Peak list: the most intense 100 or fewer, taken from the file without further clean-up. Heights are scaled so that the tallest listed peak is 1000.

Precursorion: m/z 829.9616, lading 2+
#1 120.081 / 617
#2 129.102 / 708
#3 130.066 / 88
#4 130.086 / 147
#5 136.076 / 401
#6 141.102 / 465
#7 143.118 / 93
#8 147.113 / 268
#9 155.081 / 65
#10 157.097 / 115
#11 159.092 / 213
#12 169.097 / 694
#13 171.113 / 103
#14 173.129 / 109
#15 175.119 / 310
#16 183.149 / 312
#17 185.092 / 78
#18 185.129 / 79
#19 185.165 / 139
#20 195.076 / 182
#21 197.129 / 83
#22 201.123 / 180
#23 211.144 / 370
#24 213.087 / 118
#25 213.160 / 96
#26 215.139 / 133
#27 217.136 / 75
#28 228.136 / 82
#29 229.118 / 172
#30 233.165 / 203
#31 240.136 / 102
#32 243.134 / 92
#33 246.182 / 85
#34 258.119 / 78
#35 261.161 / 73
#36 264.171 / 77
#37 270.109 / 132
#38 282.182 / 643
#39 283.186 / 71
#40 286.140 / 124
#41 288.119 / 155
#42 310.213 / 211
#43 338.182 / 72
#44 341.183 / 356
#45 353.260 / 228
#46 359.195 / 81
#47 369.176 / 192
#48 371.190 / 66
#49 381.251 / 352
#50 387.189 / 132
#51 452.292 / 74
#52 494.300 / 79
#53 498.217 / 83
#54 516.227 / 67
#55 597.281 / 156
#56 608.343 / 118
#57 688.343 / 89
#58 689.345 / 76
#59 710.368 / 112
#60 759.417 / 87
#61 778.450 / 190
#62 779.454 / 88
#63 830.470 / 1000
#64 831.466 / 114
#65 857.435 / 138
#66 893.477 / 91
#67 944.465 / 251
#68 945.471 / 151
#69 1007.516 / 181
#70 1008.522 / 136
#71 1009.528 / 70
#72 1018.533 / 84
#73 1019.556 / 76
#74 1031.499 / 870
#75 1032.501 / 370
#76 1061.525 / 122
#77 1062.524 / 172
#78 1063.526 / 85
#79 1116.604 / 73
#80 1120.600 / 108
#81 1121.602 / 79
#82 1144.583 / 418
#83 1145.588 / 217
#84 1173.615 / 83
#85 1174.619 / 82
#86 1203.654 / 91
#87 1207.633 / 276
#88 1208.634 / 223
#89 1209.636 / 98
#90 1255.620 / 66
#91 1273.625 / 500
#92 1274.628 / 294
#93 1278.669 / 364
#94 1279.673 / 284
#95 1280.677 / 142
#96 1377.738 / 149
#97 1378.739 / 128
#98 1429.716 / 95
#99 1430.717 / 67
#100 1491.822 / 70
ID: APLVASLNDGLNTFVK
Match probability: 99%
Modifications: none
Formula: C75H123N19O23
Calculated monoisotopic mass: 1657.9039 Da
Precursor mass error: +2.8 ppm
Intensity explained: 39%
Bonds covered: 12 of 15
Stretches of unproven order: A1-P2, G10-L11, T13-F14
Identified fragments:
120.081 → immonium F
129.102 → y1-H2O
130.086 → y1-NH3
141.102 → a2
147.113 → y1
169.097 → b2
246.182 → y2
264.171 → b3-H2O
282.182 → b3
283.186 → b3 isotope
286.140 → internal-DGL
310.213 → internal-PLV
381.251 → b4
452.292 → b5
494.300 → y4
608.343 → y5
778.450 → y7
779.454 → y7 isotope
893.477 → y8
1007.516 → y9
1008.522 → y9 isotope
1009.528 → y9 2nd isotope
1120.600 → y10
1121.602 → y10 isotope
1207.633 → y11
1208.634 → y11 isotope
1209.636 → y11 2nd isotope
1278.669 → y12
1279.673 → y12 isotope
1280.677 → y12 2nd isotope
1377.738 → y13
1378.739 → y13 isotope

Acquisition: For digestion, trypsin was used. Instrument: Q Exactive HF (fragmentation by HCD).